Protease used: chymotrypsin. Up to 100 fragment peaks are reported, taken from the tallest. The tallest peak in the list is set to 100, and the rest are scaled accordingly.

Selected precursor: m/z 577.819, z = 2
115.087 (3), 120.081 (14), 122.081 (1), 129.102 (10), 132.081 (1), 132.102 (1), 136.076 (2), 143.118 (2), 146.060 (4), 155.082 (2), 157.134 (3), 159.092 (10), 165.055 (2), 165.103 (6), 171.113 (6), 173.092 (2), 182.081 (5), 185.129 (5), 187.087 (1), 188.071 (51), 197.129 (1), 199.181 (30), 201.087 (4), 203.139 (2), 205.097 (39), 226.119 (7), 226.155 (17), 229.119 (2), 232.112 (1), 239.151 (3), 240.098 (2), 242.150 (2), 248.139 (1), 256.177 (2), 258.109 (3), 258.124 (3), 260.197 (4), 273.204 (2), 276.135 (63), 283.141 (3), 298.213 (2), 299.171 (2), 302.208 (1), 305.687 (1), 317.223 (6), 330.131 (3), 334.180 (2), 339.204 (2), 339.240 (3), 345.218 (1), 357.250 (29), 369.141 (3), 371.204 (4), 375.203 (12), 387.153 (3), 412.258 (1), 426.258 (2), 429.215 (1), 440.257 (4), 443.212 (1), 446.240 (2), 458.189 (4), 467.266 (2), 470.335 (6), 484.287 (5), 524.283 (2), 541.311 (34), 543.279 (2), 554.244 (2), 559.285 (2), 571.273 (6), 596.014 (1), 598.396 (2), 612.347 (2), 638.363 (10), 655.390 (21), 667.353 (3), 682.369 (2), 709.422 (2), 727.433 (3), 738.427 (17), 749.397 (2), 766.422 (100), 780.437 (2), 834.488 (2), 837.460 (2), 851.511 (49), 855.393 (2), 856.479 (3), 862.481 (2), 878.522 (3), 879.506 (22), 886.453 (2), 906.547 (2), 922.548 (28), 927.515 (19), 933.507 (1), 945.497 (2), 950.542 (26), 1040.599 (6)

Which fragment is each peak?
205.097  y1
276.135  y2
256.177  b2
371.204  b3
484.287  b4
541.311  b5
638.363  b6
766.422  b7
879.506  b8
440.257  b8^2
950.542  b9
187.087  y1-H2O
258.124  y2-H2O
239.151  b2-NH3
467.266  b4-NH3
524.283  b5-NH3
749.397  b7-NH3
375.203  b7-NH3^2
862.481  b8-NH3
738.427  a7
851.511  a8
922.548  a9
143.118  internal-LG-CO
155.082  internal-GP
157.134  internal-IA-CO
171.113  internal-LG
185.129  internal-IA
226.119  internal-PQ
229.119  internal-DL
242.150  internal-QI
283.141  internal-GPQ
339.204  internal-PQI
159.092  imm. W

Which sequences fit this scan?
VRDLGPQIAW
ID confidence: 99%
Other possibilities: n/a

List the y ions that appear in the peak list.
y1 and y2.

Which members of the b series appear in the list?
b2, b3, b4, b5, b6, b7, b8 and b9.

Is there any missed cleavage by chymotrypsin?
1 missed: after L4.